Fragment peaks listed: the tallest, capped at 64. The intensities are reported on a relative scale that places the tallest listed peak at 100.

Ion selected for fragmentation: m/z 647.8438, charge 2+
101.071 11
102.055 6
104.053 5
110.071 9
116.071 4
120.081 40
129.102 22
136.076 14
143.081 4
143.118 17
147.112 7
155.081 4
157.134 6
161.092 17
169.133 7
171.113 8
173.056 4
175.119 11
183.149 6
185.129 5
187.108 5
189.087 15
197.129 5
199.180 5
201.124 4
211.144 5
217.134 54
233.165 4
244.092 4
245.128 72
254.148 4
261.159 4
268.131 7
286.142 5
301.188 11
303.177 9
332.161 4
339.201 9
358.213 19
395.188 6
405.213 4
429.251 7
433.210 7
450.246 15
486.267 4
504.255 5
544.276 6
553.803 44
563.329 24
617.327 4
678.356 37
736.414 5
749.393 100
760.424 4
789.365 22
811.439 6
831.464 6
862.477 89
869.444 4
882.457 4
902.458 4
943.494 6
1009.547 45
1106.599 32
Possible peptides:
1. TSPFIADIFGAR - 99%
Modified residues: none
Theoretical neutral mass: 1293.6717 Da
Intensity explained: 73%
Backbone bonds with an ion: 9 of 11
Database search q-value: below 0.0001
Precursor neutral mass: 1293.673 Da
Peak annotations: 175.12 -> y1, 303.18 -> y3, 450.25 -> y4, 563.33 -> y5, 678.36 -> y6, 749.39 -> y7, 862.48 -> y8, 1009.55 -> y9, 1106.60 -> y10, 553.80 -> y10^2, 189.09 -> b2, 286.14 -> b3, 433.21 -> b4, 617.33 -> b6, 268.13 -> b3-18, 161.09 -> a2, 405.21 -> a4, 157.13 -> internal IA-28, 185.13 -> internal IA, 217.13 -> internal PF-28, 233.17 -> internal FI-28, 245.13 -> internal PF, 261.16 -> internal FI, 332.16 -> internal SPF, 358.21 -> internal PFI, 429.25 -> internal PFIA, 544.28 -> internal PFIAD, 120.08 -> F immonium

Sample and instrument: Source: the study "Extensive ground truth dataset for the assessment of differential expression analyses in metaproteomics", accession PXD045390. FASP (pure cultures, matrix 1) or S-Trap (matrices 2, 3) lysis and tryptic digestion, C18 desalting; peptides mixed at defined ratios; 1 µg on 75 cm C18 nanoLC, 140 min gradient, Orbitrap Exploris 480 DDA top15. The sample was digested using trypsin. Peptides were fragmented with HCD and the spectra were recorded on Orbitrap Exploris 480.